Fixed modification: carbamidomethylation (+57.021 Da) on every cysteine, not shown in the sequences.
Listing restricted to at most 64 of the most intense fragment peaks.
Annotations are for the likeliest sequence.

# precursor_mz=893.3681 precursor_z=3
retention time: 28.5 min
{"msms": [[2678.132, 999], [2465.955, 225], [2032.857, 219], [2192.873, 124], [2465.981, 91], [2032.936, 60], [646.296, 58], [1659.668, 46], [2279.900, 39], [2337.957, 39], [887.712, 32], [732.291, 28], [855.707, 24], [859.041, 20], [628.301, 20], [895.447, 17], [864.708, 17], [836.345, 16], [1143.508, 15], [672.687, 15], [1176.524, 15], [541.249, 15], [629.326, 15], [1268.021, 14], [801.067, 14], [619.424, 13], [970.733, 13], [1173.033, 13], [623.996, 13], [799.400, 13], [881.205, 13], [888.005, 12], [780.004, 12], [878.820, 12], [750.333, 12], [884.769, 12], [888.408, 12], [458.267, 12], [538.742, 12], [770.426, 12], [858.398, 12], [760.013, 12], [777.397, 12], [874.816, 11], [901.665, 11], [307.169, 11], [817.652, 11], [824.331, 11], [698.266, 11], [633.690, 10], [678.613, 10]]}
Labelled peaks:
- y14, 1659.668
- y17, 2032.857
- y18, 2192.873
- y19, 2279.900
- y21, 2465.955
- b6, 646.296
- precursor-NH3(3+), 887.712
- precursor, 2678.132
Proposed peptides:
1. LVEGSCPFEGCNYDSARGDQCEK (0.60)

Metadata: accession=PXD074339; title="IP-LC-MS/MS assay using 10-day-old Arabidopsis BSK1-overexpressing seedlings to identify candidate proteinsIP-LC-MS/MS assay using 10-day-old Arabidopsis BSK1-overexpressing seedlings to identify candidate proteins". Species: Arabidopsis thaliana. Conditions of this sample: material: seedlings; time: 10 days; extract: anti-GFP immunoprecipitation. The peptides result from digestion with trypsin. Spectra were acquired by CID fragmentation; the instrument was timsTOF Pro.